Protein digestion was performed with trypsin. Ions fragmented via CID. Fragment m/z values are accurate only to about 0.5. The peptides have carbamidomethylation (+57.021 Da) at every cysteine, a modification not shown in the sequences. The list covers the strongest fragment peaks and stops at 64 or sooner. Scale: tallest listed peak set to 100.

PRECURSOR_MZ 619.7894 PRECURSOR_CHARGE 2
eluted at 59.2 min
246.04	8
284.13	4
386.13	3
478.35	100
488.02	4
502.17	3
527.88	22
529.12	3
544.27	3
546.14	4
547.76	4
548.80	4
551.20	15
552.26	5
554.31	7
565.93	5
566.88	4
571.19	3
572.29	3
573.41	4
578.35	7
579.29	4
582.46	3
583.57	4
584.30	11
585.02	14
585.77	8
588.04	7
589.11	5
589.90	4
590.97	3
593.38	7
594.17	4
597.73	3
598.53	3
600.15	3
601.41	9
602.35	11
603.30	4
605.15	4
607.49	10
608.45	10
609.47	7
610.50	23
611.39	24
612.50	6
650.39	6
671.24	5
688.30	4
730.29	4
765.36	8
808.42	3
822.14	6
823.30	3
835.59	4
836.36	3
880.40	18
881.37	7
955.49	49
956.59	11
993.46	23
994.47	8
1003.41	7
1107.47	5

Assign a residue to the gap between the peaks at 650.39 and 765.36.
The distance between the peaks is 114.97, which fits the residue mass of aspartate (D), 115.03.

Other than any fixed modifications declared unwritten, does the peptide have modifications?
No modification to report.

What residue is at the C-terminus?
It is lysine (K).

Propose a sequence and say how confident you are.
MNLDDVFEQK
Assignment confidence: near certain
Lower-ranked matches: none close

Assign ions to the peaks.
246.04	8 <b2>
284.13	4 <n/a>
386.13	3 <y3-H2O>
478.35	100 <n/a>
488.02	4 <n/a>
502.17	3 <n/a>
527.88	22 <n/a>
529.12	3 <n/a>
544.27	3 <n/a>
546.14	4 <n/a>
547.76	4 <n/a>
548.80	4 <n/a>
551.20	15 <y4>
552.26	5 <y4 M+1>
554.31	7 <n/a>
565.93	5 <n/a>
566.88	4 <n/a>
571.19	3 <b5-H2O>
572.29	3 <n/a>
573.41	4 <n/a>
578.35	7 <n/a>
579.29	4 <n/a>
582.46	3 <n/a>
583.57	4 <n/a>
584.30	11 <n/a>
585.02	14 <n/a>
585.77	8 <n/a>
588.04	7 <n/a>
589.11	5 <n/a>
589.90	4 <n/a>
590.97	3 <n/a>
593.38	7 <n/a>
594.17	4 <n/a>
597.73	3 <n/a>
598.53	3 <n/a>
600.15	3 <n/a>
601.41	9 <n/a>
602.35	11 <n/a>
603.30	4 <n/a>
605.15	4 <n/a>
607.49	10 <n/a>
608.45	10 <n/a>
609.47	7 <n/a>
610.50	23 <n/a>
611.39	24 <n/a>
612.50	6 <n/a>
650.39	6 <y5>
671.24	5 <b6-NH3>
688.30	4 <b6>
730.29	4 <n/a>
765.36	8 <y6>
808.42	3 <n/a>
822.14	6 <n/a>
823.30	3 <n/a>
835.59	4 <n/a>
836.36	3 <n/a>
880.40	18 <y7>
881.37	7 <y7 M+1>
955.49	49 <n/a>
956.59	11 <n/a>
993.46	23 <y8>
994.47	8 <y8 M+1>
1003.41	7 <n/a>
1107.47	5 <y9>